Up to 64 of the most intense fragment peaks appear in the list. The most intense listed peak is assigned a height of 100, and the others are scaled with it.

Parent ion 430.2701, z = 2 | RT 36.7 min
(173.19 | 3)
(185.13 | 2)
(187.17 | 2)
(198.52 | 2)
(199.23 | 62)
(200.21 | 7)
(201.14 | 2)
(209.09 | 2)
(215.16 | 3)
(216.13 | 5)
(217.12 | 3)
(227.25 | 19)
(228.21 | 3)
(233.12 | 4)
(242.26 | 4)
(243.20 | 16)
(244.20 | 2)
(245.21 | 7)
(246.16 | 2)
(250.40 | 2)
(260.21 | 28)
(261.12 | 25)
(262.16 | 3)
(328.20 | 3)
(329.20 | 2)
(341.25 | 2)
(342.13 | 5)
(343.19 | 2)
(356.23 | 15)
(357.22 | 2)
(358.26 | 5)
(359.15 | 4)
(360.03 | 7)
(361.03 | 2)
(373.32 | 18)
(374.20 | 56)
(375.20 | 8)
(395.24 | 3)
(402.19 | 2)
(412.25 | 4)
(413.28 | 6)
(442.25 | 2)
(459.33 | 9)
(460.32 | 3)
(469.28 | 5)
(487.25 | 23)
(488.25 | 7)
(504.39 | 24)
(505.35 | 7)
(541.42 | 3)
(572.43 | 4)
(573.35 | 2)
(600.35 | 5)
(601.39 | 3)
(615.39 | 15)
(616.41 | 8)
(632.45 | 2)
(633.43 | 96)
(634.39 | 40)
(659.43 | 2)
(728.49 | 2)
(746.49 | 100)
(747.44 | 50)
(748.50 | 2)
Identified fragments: y2 +LK 260.21 | y3 +L 373.32 | y4 +M 504.39 | y5 +E 633.43 | y6 +L 746.49 | y6++ 374.20 | b2 +IL 227.25 | b3 +E 356.23 | b4 +M 487.25 | b5 +L 600.35 | y2-H2O 242.26 | y2-NH3 243.20 | y5-H2O 615.39 | y6-H2O 728.49 | b4-H2O 469.28 | a2 199.23 | a3 328.20 | a4 459.33 | a5 572.43 | b3 isotope 357.22 | b4 isotope 488.25 | y4 isotope 505.35 | b5 isotope 601.39 | y5 isotope 634.39 | y6 isotope 747.44
Interpretation: ILEMLLK (prob. 98%)
PTMs: none | Chemical formula: C40H74N8O10S | Share of listed intensity explained: 80% | Backbone bonds with an ion: 5 of 6 | Neutral mass: 858.526 Da

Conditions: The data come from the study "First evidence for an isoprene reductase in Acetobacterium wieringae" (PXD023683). Pooled cell aggregates bead-beaten, 30 kDa filter washed, FASP with DTT/iodoacetamide and trypsin; nanoLC C18 30 min gradient, Orbitrap Fusion Lumos positive ESI data-dependent acquisition, label-free. The sample: organism: enrichment culture (Acetobacterium wieringae and Comamonas sp.); material: cells; medium: H2/bicarbonate minimal medium; treatment: no isoprene; time: 10 days. Proteolytic enzyme: trypsin. The spectra come from Orbitrap Fusion Lumos, and fragmentation was by HCD. Fragment m/z values are accurate only to about 0.5.